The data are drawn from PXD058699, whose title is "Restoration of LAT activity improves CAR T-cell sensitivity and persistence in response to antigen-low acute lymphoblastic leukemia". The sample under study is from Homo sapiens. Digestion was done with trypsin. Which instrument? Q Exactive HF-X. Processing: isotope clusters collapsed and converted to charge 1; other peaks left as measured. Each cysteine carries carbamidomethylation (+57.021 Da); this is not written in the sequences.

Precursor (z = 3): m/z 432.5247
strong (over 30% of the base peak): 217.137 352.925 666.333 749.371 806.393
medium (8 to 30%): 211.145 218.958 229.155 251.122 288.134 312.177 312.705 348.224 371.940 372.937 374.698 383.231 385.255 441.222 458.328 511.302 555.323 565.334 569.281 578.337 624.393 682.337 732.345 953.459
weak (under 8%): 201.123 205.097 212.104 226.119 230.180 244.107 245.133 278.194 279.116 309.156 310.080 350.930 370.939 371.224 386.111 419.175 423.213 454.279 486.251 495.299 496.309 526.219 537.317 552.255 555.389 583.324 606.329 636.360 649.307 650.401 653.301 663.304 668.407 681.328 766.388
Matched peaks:
y2	312.18
y3	441.22
y4	569.28
y5	666.33
y8++	526.22
b2	245.13
y3-H2O	423.21
y4-NH3	552.26
y5-NH3	649.31
y6-H3PO4	749.37
y7-H3PO4	806.39
y8-H3PO4	953.46
a2	217.14
int(FG)	205.10
int(PQ)	226.12
int(MF-CO)	251.12
int(MF)	279.12
int(FGT[Phospho])	386.11
Best candidate: IMFGT[Phospho]PQEHR (confidence 0.99)
Modified residues: phosphorylation on T5
Chemical formula: C53H83N16O18PS
Calculated monoisotopic mass: 1294.5530 Da
Explained intensity: 48%
Backbone bonds with an ion: 5 of 9
From protein: Nuclear receptor coactivator 5 (NCOA5, Q9HCD5)
Taxon: Homo sapiens
Observed mass: 1294.552 Da
Residues whose order the peaks leave open: I1-M2, F3-T5, H9-R10